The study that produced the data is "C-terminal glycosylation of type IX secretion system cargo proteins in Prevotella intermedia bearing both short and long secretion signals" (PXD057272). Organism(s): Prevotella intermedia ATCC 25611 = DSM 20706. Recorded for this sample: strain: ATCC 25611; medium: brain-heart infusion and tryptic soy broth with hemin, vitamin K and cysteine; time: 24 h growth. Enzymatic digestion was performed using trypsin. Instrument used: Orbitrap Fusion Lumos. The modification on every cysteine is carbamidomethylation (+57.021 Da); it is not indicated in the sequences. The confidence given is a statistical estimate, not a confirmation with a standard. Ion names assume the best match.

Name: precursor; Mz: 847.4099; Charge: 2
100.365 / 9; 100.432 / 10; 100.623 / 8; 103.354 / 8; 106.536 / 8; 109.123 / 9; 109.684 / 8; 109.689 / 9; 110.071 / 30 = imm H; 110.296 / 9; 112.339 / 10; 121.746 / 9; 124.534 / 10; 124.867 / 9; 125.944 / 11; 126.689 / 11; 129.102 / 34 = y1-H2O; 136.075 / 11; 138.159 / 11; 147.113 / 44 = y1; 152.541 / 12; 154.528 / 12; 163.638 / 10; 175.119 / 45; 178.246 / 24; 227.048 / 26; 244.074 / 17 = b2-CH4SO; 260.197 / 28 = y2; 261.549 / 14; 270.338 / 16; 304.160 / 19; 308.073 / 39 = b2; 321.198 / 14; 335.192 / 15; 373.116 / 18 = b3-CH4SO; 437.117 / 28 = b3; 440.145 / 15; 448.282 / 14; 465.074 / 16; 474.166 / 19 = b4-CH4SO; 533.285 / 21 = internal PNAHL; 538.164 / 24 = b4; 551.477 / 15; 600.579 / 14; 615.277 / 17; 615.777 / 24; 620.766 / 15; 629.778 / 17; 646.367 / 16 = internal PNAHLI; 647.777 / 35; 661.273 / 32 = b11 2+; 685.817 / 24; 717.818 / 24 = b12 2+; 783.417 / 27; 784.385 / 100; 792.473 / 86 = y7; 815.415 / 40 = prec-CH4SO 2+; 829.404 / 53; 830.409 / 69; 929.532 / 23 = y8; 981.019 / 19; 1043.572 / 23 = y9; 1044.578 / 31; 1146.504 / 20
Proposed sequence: CM[Oxidation]ETINHPNAHLIK - high, 99%
Elemental formula: C71H116N22O22S2; Cleavages seen: 9 of 13; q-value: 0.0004; Residues whose order the peaks leave open: C1-M2, P8-H11